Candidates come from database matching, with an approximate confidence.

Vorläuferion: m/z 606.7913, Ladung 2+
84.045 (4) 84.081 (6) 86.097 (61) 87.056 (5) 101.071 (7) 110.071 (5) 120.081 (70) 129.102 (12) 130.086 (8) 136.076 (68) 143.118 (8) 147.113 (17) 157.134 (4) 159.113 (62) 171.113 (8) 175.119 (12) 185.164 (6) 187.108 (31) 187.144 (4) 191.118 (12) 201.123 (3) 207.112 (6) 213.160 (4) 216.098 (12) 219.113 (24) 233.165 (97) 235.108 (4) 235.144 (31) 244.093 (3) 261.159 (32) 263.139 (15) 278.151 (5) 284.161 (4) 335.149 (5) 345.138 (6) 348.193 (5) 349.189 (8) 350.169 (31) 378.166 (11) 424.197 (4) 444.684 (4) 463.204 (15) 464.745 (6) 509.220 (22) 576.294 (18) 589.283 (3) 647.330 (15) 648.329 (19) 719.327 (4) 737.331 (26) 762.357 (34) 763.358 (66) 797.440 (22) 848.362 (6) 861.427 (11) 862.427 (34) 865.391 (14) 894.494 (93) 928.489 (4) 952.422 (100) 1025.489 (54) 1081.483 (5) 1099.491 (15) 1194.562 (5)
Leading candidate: LFSQEVC[Carbamidomethyl]AMK
Confidence: confident, 99%
Other possibilities: nothing close
Modifications: carbamidomethylation on C7
Error: +0.1 ppm
Cleavages seen: 8 of 9
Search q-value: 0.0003
Measured neutral mass: 1211.568 Da
Order not fixed by the main ion series: E5-V6
Annotation: 84.05 [imm(E-H2O)] | 84.08 [imm(K-NH3)] | 86.10 [imm(L/I)] | 101.07 [imm(Q)] | 120.08 [imm(F)] | 129.10 [y1-H2O] | 130.09 [y1-NH3] | 147.11 [y1] | 233.17 [a2] | 261.16 [b2] | 278.15 [y2] | 345.14 [SQE internal] | 348.19 [b3] | 349.19 [y3] | 424.20 [y7-H2O^2+] | 509.22 [y4] | 719.33 [y6-H2O] | 737.33 [y6] | 848.36 [y7-NH3] | 865.39 [y7] | 952.42 [y8] | 1081.48 [y9-H2O] | 1099.49 [y9]

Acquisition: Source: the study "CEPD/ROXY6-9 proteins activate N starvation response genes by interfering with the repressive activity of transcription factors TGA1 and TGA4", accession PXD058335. The specimen is from Arabidopsis thaliana. Sample details: strain: Col-0; material: root; treatment: biotin 150 µM, 1 h; extract: streptavidin pull-down of biotinylated proteins. Digestion of the proteins employed trypsin. The instrument used was Q Exactive HF. Peaks come from MaxQuant's processed lists, in which most multiply charged fragments are given as 1+.